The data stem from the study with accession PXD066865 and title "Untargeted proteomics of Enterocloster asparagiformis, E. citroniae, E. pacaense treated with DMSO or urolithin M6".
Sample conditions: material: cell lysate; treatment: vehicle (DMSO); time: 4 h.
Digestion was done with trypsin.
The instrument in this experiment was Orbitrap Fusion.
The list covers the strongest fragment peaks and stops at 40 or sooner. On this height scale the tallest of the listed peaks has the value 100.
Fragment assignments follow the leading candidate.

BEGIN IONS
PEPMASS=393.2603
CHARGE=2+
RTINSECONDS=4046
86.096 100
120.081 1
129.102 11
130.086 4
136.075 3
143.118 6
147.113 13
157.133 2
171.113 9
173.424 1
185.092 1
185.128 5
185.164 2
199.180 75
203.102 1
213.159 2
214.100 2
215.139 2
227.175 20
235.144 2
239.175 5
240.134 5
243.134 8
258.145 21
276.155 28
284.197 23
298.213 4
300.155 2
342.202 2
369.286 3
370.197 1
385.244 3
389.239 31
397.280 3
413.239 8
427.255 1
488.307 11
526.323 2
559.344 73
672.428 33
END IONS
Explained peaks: immonium L/I at 86.096, y1-18 at 129.102, y1-17 at 130.086, internal AV-28 at 143.118, y1 at 147.113, internal LA-28 at 157.133, internal AV at 171.113, internal LA at 185.128, internal VI-28 at 185.164, a2 at 199.180, internal VI at 213.159, internal IE-28 at 215.139, b2 at 227.175, internal IE at 243.134, y2-18 at 258.145, y2 at 276.155, internal LAV at 284.197, b3 at 298.213, internal VIE at 342.202, a4 at 369.286, y3 at 389.239, b4 at 397.280, internal AVIE at 413.239, y4 at 488.307, y5 at 559.344, y6 at 672.428
Best candidate: ILAVIEK - secure, 99%
Formula: C37H68N8O10; Calculated mass: 784.5058 Da; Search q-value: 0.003